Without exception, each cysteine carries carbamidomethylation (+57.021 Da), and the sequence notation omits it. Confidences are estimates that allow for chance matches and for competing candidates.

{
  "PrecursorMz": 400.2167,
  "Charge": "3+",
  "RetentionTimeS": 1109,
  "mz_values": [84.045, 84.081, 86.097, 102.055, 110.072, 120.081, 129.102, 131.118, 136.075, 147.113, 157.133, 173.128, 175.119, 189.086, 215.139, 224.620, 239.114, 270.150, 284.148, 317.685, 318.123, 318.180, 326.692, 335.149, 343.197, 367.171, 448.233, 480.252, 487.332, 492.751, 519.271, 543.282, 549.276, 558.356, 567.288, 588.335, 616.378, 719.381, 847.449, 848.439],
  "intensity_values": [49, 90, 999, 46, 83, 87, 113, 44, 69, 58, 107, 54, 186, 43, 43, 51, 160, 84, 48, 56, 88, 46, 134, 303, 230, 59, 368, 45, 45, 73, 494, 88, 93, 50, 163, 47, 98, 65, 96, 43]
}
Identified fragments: y1 +R 175.119, y2 +C 335.149, y3 +I 448.233, y3++ 224.620, y4 +A 519.271, y6 +SL 719.381, y7 +Q 847.449, y8++ +H 492.751, y9++ +T 543.282, b2 +IT 215.139, b4 +HQ 480.252, b5 +S 567.288, b5++ 284.148, y2-NH3 318.123, b5-H2O 549.276, internal-TH 239.114, internal-THQ 367.171, immonium Q-NH3 84.045, immonium L/I 86.097, immonium H 110.072
Sequence: ITHQSLAICR (confidence 0.99)
PTMs: only the fixed ones; Chemical formula: C50H87N17O15S; Error: -0.5 ppm; Share of listed intensity explained: 70%; Protein: glutathione transferase (PSYICH_LOCUS1666, A0A9P0G8A0); Protein's organism: Psylliodes chrysocephalus; Observed mass: 1197.628 Da; Residues the ladder does not order: none

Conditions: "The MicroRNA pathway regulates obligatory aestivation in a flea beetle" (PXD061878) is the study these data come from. The sample material stems from Psylliodes chrysocephalus. The sample: material: whole body, adult females (pool of 4). Peptides were generated by digestion with trypsin. Instrument used: Q Exactive. Fragmentation used: HCD.